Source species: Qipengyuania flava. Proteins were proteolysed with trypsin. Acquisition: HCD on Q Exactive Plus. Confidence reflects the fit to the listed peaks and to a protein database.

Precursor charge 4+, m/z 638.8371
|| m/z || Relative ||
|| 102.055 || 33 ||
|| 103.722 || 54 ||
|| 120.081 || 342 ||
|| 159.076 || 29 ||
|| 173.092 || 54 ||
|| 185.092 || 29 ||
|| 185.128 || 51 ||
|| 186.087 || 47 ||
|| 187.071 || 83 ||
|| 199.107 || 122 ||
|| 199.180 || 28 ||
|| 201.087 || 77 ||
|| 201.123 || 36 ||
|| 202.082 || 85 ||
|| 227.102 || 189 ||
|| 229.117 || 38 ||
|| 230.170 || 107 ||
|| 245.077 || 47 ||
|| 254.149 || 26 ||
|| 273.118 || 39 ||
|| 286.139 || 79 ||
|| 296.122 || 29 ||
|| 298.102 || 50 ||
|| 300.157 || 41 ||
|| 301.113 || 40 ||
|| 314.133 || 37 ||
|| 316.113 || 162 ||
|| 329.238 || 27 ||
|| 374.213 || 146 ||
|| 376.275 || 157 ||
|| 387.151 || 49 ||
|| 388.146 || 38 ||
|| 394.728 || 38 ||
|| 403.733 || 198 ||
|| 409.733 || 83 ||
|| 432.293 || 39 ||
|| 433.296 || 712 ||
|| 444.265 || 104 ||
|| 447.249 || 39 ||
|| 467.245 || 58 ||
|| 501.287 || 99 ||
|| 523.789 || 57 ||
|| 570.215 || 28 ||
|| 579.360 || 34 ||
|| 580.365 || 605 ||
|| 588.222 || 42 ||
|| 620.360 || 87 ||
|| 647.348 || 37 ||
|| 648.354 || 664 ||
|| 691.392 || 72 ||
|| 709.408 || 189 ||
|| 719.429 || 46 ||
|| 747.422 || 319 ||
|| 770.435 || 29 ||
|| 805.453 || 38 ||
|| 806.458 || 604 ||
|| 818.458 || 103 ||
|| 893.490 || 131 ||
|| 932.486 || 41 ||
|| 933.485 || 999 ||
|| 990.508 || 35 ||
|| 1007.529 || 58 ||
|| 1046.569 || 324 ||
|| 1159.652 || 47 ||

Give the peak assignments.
[(933.485, "b7"), (433.296, "y2"), (648.354, "b4"), (580.365, "y3"), (806.458, "y5"), (120.081, "immonium F"), (1046.569, "b8"), (747.422, "b5"), (403.733, "y5++"), (227.102, "internal PE"), (709.408, "y4"), (316.113, "internal AED"), (376.275, "y1"), (893.490, "y6"), (199.107, "internal PE-CO"), (230.170, "intact tag"), (444.265, "b2"), (818.458, "b6"), (501.287, "b3"), (620.360, "a4"), (202.082, "internal NS"), (187.071, "internal AD"), (286.139, "internal VAD"), (201.087, "internal AE"), (691.392, "y4-H2O"), (1007.529, "y7"), (173.092, "internal AE-CO"), (185.128, "internal IA"), (298.102, "internal AED-H2O"), (387.151, "internal AEDA"), (1159.652, "b9"), (245.077, "internal ED"), (186.087, "internal AN"), (719.429, "a5"), (300.157, "internal ADL"), (301.113, "internal DAN"), (273.118, "internal ANS"), (447.249, "y6++"), (229.117, "internal DL"), (388.146, "internal DANS"), (394.728, "y5-H2O++"), (314.133, "internal SPE"), (201.123, "internal DL-CO"), (990.508, "y7-NH3"), (102.055, "immonium E"), (185.092, "internal SP"), (159.076, "internal AD-CO"), (296.122, "internal SPE-H2O"), (329.238, "b1")]

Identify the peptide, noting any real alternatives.
[TMT6plex]-VDGFVADLIAEDANSPEFGK[TMT6plex] [confident, 99%]